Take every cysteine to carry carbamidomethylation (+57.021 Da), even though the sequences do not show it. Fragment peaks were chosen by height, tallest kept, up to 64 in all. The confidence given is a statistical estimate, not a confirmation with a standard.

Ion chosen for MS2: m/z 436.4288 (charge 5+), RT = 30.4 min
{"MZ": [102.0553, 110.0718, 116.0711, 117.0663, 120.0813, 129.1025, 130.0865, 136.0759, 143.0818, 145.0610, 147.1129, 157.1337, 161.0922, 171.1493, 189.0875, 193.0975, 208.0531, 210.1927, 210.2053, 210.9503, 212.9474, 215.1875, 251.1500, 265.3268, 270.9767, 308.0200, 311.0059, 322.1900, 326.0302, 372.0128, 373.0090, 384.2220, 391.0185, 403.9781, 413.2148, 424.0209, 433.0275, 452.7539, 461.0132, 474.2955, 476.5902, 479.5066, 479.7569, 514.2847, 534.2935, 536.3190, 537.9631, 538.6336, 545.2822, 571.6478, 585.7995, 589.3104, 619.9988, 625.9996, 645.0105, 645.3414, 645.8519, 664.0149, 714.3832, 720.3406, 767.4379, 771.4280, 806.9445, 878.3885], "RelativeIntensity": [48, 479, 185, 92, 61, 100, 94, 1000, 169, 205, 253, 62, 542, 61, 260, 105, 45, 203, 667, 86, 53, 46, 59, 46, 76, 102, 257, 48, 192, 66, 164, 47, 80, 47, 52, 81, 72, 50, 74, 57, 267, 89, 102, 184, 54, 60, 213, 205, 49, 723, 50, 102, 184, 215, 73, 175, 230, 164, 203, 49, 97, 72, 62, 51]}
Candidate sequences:
  TSGGYTALHLAAMHGHVEVVK (99%)
Mods: none; Formula: C96H152N28O28S; Monoisotopic mass: 2177.1052 Da; Mass error: +1.1 ppm; Bonds covered: 13 of 20; Source protein: Ankyrin repeat domain-containing protein SOWAHC (SOWAHC, Q53LP3); Position in protein: 338-358; Taxon: Homo sapiens; Precursor neutral mass: 2177.108 Da
Fragment annotation:
147.11  y1+
474.30  y4+
767.44  y7+
384.22  y7++
452.75  y8++
589.31  y11++
645.85  y12++
714.38  y13++
476.59  y13+++
514.28  y14+++
537.96  y15+++
571.65  y16+++
626.00  y17+++
645.01  y18+++
664.01  y19+++
189.09  b2+
129.10  y1-H2O+
130.09  y1-NH3+
545.28  y10-NH3++
161.09  a2+
433.03  precursor-NH3^5
117.07  internal SG-CO
143.08  internal AA
145.06  internal SG
251.15  internal LH
322.19  internal ALH
102.06  immonium E
110.07  immonium H
136.08  immonium Y

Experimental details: Biological source: Homo sapiens. Conditions of this sample: strain: U2OS; material: cells; method: Q Exactive HF; fraction: F5. Digested with trypsin. Dissociation method: HCD.